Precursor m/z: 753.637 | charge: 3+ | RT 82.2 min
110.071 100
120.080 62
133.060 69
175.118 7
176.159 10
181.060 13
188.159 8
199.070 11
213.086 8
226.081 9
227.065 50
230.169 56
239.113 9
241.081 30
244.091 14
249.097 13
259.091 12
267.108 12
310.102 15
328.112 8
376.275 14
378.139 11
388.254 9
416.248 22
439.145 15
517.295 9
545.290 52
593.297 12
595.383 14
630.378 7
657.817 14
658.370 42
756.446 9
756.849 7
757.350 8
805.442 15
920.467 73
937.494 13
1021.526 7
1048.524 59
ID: [TMT6plex]-WELFDQHEES[Phospho]EEEEN
Assignment confidence: 0.99
Lower-ranked matches: none
Monoisotopic mass: 2257.8892 Da; Explained intensity: 76%; Cleavages seen: 9 of 14; Protein's organism: Homo sapiens; Observed mass: 2257.889 Da; Order not shown by the fragments: E9-E14
Ions assigned:
110.071 100 H immonium
120.080 62 F immonium
133.060 69 y1
175.118 7 n/a
176.159 10 n/a
181.060 13 n/a
188.159 8 n/a
199.070 11 n/a
213.086 8 n/a
226.081 9 n/a
227.065 50 n/a
230.169 56 intact tag
239.113 9 int HE-CO
241.081 30 int EE-H2O
244.091 14 y2-H2O
249.097 13 int HE-H2O
259.091 12 int EE
267.108 12 int HE
310.102 15 n/a
328.112 8 n/a
376.275 14 n/a
378.139 11 n/a
388.254 9 a1
416.248 22 b1
439.145 15 n/a
517.295 9 a2
545.290 52 b2
593.297 12 b7²⁺
595.383 14 n/a
630.378 7 a3
657.817 14 b8²⁺
658.370 42 b3
756.446 9 n/a
756.849 7 b10-H3PO4²⁺
757.350 8 b10-H3PO4²⁺ isotope
805.442 15 b4
920.467 73 b5
937.494 13 n/a
1021.526 7 n/a
1048.524 59 b6

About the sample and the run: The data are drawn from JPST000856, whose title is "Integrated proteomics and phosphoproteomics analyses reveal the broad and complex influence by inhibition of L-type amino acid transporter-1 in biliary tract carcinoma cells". The analysed material came from Homo sapiens. Recorded for this sample: strain: KKU-213; material: biliary tract cancer cells; extract: IMAC phosphopeptide enrichment. Peptides were generated by digestion with trypsin. Run on Q Exactive.